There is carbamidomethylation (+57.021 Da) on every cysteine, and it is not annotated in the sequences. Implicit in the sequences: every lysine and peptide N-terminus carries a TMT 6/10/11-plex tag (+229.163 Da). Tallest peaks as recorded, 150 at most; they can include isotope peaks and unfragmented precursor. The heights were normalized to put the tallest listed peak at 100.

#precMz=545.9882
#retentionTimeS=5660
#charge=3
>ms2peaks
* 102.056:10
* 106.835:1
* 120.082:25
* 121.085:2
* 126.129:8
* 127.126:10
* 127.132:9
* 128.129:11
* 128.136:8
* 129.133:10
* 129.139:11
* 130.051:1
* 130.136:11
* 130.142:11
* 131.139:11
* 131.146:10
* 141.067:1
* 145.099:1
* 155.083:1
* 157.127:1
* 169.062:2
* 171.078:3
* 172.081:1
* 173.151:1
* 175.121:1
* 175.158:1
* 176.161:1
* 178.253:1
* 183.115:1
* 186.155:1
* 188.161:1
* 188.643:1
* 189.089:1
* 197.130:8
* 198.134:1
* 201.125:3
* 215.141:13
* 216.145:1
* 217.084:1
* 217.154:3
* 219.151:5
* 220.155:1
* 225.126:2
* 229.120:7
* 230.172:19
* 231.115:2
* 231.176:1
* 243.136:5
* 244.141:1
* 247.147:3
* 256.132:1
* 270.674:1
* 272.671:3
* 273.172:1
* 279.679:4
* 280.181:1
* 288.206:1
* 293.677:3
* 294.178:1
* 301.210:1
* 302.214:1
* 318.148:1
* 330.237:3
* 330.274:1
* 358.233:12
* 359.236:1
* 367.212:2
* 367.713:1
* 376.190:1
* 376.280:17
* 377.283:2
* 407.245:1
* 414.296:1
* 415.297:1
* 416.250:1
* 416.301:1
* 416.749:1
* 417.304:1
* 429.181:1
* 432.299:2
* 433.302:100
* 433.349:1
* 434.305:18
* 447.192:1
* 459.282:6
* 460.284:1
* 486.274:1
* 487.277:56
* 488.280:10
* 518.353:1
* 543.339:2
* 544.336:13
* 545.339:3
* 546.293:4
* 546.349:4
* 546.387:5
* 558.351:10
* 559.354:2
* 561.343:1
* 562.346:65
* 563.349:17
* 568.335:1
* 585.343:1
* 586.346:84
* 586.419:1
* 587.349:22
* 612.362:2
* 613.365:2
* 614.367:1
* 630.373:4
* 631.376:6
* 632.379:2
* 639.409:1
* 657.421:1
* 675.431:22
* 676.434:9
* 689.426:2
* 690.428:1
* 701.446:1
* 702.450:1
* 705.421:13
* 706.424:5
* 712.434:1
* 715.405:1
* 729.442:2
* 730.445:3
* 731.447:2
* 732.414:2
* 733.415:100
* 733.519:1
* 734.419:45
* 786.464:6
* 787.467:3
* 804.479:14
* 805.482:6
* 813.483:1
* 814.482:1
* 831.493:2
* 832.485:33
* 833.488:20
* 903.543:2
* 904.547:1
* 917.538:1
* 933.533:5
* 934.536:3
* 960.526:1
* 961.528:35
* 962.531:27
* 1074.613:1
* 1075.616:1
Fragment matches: 102.056 -> E immonium, 120.082 -> F immonium, 121.085 -> F immonium isotope, 126.129 -> tag reporter, 127.126 -> tag reporter, 127.132 -> tag reporter, 128.129 -> tag reporter, 128.136 -> tag reporter, 129.133 -> tag reporter, 129.139 -> tag reporter, 130.136 -> tag reporter, 130.142 -> tag reporter, 131.139 -> tag reporter, 131.146 -> tag reporter, 188.643 -> y1²⁺, 201.125 -> EV-CO internal, 215.141 -> EL-CO internal, 216.145 -> EL-CO internal isotope, 217.154 -> y2²⁺, 219.151 -> VF-CO internal, 220.155 -> VF-CO internal isotope, 225.126 -> EL-H2O internal, 229.120 -> EV internal, 230.172 -> cleaved tag, 231.176 -> cleaved tag isotope, 243.136 -> EL internal, 244.141 -> EL internal isotope, 247.147 -> VF internal, 272.671 -> y3-H2O²⁺, 273.172 -> y3-H2O²⁺ isotope, 330.237 -> a1, 358.233 -> b1, 359.236 -> b1 isotope, 376.190 -> EVF internal, 376.280 -> y1, 377.283 -> y1 isotope, 433.302 -> y2, 434.305 -> y2 isotope, 459.282 -> a2, 460.284 -> a2 isotope, 487.277 -> b2, 488.280 -> b2 isotope, 544.336 -> y3-H2O, 545.339 -> y3-H2O isotope, 558.351 -> a3, 559.354 -> a3 isotope, 562.346 -> y3, 563.349 -> y3 isotope, 568.335 -> b3-H2O, 586.346 -> b3, 587.349 -> b3 isotope, 657.421 -> y4-H2O, 675.431 -> y4, 676.434 -> y4 isotope, 705.421 -> a4, 706.424 -> a4 isotope, 715.405 -> b4-H2O, 733.415 -> b4, 734.419 -> b4 isotope, 786.464 -> y5-H2O, 787.467 -> y5-H2O isotope, 804.479 -> y5, 805.482 -> y5 isotope, 832.485 -> b5, 833.488 -> b5 isotope, 903.543 -> y6, 904.547 -> y6 isotope, 933.533 -> a6, 934.536 -> a6 isotope, 961.528 -> b6, 962.531 -> b6 isotope, 1074.613 -> b7, 1075.616 -> b7 isotope
Candidate: QEVFVELEGK
Reliability: 99%
Close rivals: none
Calculated mass: 1634.9285 Da
Explained intensity: 90%
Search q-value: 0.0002
Organism: Desulfitobacterium hafniense
Observed mass: 1634.943 Da
Stretches of unproven order: none

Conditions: Origin (species): Desulfitobacterium hafniense DCB-2. Conditions of this sample: strain: DCB-2; material: cells; extract: OFF-Gel peptide fraction; fraction: 01. The protein sample was treated with trypsin for digestion. Recorded with HCD fragmentation (instrument: Orbitrap Fusion Lumos).